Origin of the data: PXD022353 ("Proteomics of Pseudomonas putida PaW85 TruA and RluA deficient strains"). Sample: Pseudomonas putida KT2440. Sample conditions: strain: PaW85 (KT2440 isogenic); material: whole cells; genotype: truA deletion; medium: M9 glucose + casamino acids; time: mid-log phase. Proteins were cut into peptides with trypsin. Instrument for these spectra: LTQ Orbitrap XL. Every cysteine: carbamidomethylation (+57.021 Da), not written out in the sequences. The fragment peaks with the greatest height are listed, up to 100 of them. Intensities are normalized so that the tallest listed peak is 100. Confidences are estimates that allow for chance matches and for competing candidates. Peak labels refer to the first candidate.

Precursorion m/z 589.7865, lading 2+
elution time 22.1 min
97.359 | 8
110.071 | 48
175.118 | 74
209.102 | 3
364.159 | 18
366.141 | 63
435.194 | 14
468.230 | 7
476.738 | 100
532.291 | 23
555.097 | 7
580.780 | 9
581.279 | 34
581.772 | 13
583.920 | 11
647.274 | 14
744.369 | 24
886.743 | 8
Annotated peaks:
ion	m/z
y1	175.118
y4	532.291
y6	744.369
y8^2	476.738
b3	364.159
b4	435.194
b6	647.274
prec-18^2	580.780
internal HA	209.102
imm H	110.071
Leading candidate: PEHAPDNSRR [99%]
Chemical formula: C47H75N19O17
Share of listed intensity explained: 68%
Backbone bonds with an ion: 5 of 9
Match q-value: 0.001
Source protein: Gluconate 2-dehydrogenase gamma subunit (PP_3384, Q88HH4)
Position in protein: 2-11
Organism: Pseudomonas putida